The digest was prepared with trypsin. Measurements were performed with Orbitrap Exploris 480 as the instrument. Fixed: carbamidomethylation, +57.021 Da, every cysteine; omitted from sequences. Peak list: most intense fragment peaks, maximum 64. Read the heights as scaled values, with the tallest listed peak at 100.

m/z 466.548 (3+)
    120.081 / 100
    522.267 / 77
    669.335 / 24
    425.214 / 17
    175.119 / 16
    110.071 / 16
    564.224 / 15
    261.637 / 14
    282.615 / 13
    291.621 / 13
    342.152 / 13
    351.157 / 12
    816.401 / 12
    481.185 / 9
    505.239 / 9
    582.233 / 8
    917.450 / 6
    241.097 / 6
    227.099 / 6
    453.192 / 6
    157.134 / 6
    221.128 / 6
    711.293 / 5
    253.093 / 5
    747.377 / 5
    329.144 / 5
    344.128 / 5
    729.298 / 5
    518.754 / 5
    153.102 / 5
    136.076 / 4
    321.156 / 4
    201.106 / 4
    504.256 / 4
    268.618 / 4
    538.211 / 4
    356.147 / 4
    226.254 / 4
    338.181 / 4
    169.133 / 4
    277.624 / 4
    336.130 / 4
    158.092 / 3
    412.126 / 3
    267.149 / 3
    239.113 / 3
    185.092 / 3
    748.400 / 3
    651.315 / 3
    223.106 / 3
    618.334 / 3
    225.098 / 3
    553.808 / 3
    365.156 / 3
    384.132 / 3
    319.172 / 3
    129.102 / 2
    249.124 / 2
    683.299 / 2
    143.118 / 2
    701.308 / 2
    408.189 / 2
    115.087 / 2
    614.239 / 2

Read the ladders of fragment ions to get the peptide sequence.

The precursor at m/z 466.548 with charge 3+ has a neutral mass of 1396.622 Da.

With water plus a proton (19.018) as the starting point, the y ladder from the C-terminus reads:
y1 175.119: +156.101 = R
y2 338.181: +163.062 = Y
y3 425.214: +87.033 = S
y4 522.267: +97.053 = P
y5 669.335: +147.068 = F
y6 816.401: +147.066 = F
y7 917.450: +101.049 = T
Remaining mass between the last y ion and MH+: 480.18 = an unresolved gap

b ladder as read from the N-terminus, with a proton (1.007) as the base:
b ion 344.128: +343.121 = an unresolved gap
b ion 481.185: +137.057 = H
b ion 582.233: +101.048 = T
b ion 729.298: +147.065 = F

Sequence with mass gaps: [343.121 Da]HTFFPSYR.

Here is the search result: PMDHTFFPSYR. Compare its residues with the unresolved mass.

The gap of 343.121 is PMD, calculated 343.120.
Calculated mass 1396.623 Da; observed 1396.622 Da.

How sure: 0.99
Fragment assignments: 175.119 (y1), 338.181 (y2), 425.214 (y3), 522.267 (y4), 261.637 (y4(2+)), 669.335 (y5), 816.401 (y6), 917.450 (y7), 344.128 (b3), 481.185 (b4), 241.097 (b4(2+)), 582.233 (b5), 291.621 (b5(2+)), 729.298 (b6), 365.156 (b6(2+)), 158.092 (y1-17), 321.156 (y2-17), 408.189 (y3-17), 504.256 (y4-18), 505.239 (y4-17), 518.754 (y8-18(2+)), 564.224 (b5-18), 282.615 (b5-18(2+)), 711.293 (b6-18), 356.147 (b6-18(2+)), 201.106 (a2), 453.192 (a4), 701.308 (a6), 185.092 (internal-PS), 221.128 (internal-TF-28), 225.098 (internal-DH-28), 239.113 (internal-HT), 249.124 (internal-TF), 253.093 (internal-DH), 384.132 (internal-MDH), 110.071 (imm(H)), 120.081 (imm(F)), 136.076 (imm(Y))